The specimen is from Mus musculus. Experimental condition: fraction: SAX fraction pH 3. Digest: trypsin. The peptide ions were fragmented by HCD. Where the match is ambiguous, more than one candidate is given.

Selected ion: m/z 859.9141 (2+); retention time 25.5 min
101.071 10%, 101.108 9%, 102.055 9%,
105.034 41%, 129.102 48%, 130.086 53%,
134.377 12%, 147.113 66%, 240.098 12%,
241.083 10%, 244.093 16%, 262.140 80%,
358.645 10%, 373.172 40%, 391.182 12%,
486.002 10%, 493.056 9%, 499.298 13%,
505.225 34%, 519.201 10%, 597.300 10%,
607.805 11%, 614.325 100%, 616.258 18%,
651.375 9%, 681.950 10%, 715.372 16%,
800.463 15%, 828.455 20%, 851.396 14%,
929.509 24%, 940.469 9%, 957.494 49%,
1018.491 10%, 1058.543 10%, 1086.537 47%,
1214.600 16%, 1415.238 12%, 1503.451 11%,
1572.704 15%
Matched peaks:
147.11,y1 +K
262.14,y2 +D
391.18,y3 +E
505.23,y4 +N
499.30,b4
614.33,b5 +D
715.37,b6 +T
828.46,b7 +L
957.49,b8 +E
1086.54,b9 +E
1214.60,b10 +Q
607.81,b10^2+
1572.70,b13 +NED
129.10,y1-H2O
130.09,y1-NH3
373.17,y3-H2O
616.26,y5-NH3
597.30,b5-NH3
940.47,b8-NH3
800.46,a7
929.51,a8
1058.54,a9
851.40,p-NH3^2+
244.09,internal QD
101.07,Imm-Q
101.11,Imm-K
102.06,Imm-E
Proposed sequence: RTIQDTLEEQNEDK [99%]
Elemental formula: C69H115N21O30; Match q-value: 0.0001; Species: Mus musculus; Residues the ladder does not order: R1-Q4